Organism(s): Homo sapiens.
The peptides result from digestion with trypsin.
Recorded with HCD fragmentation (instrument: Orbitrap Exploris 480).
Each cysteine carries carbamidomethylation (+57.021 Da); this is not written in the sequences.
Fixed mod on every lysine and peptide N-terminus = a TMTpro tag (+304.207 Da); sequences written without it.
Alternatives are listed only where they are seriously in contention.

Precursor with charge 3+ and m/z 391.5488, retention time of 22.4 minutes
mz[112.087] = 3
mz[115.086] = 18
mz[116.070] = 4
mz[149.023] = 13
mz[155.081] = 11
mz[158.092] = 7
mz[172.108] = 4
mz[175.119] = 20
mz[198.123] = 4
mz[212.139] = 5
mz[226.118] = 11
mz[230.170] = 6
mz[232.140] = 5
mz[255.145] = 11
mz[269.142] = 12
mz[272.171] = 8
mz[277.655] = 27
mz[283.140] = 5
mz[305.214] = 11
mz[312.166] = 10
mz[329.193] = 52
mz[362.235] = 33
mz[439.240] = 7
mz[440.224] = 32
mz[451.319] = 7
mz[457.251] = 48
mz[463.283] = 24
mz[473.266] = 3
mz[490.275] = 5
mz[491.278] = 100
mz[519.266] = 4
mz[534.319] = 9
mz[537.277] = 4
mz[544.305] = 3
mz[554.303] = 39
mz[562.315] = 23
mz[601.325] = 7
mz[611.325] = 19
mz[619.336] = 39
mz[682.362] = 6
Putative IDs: {"GEAGPQGPR": "99%"}
Modifications: only the fixed ones
Chemical formula: C43[13C]7H82N14[15N]2O16
Theoretical neutral mass: 1171.6270 Da
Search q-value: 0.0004
Measured neutral mass: 1171.625 Da
Matched peaks:
mz[112.087] = 3 = Imm-R-NH3
mz[115.086] = 18 = ?
mz[116.070] = 4 = ?
mz[149.023] = 13 = ?
mz[155.081] = 11 = int GP
mz[158.092] = 7 = y1-NH3+
mz[172.108] = 4 = ?
mz[175.119] = 20 = y1+
mz[198.123] = 4 = int PQ-CO
mz[212.139] = 5 = ?
mz[226.118] = 11 = int PQ
mz[230.170] = 6 = ?
mz[232.140] = 5 = ?
mz[255.145] = 11 = y2-NH3+
mz[269.142] = 12 = y5-NH3++
mz[272.171] = 8 = y2+
mz[277.655] = 27 = y5++
mz[283.140] = 5 = int GPQ
mz[305.214] = 11 = cleaved tag
mz[312.166] = 10 = y3-NH3+
mz[329.193] = 52 = y3+
mz[362.235] = 33 = b1+
mz[439.240] = 7 = y4-H2O+
mz[440.224] = 32 = y4-NH3+
mz[451.319] = 7 = ?
mz[457.251] = 48 = y4+
mz[463.283] = 24 = a2+
mz[473.266] = 3 = b2-H2O+
mz[490.275] = 5 = ?
mz[491.278] = 100 = b2+
mz[519.266] = 4 = ?
mz[534.319] = 9 = a3+
mz[537.277] = 4 = y5-NH3+
mz[544.305] = 3 = b3-H2O+
mz[554.303] = 39 = y5+
mz[562.315] = 23 = b3+
mz[601.325] = 7 = b4-H2O+
mz[611.325] = 19 = y6+
mz[619.336] = 39 = b4+
mz[682.362] = 6 = y7+